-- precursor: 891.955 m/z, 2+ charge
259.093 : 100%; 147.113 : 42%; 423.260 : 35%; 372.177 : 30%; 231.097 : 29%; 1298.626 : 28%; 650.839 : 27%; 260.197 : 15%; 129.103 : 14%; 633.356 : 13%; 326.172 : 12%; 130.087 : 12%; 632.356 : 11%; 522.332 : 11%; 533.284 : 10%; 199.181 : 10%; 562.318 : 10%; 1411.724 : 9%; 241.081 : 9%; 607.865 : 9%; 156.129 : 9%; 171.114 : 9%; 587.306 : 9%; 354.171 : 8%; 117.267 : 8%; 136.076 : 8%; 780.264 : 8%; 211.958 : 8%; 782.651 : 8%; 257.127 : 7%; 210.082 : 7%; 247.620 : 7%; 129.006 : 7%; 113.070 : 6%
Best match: EEIIGNGEQQYVYLK - 90%
Intensity explained: 62%; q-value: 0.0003; Observed mass: 1781.895 Da
Fragment assignments: y1 = 147.113, y2 = 260.197, y3 = 423.260, y4 = 522.332, y12 = 1411.724, b2 = 259.093, b3 = 372.177, y1-H2O = 129.103, y1-NH3 = 130.087, b2-H2O = 241.081, b3-H2O = 354.171, a2 = 231.097, int IG = 171.114, int QQ = 257.127, immonium Y = 136.076

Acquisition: Species of origin: Homo sapiens. The sample: run type: fraction series; material: kidney cortex biopsy, pooled; fraction: gel slice 17. Cleaved with trypsin. For these measurements the instrument was Q Exactive HF.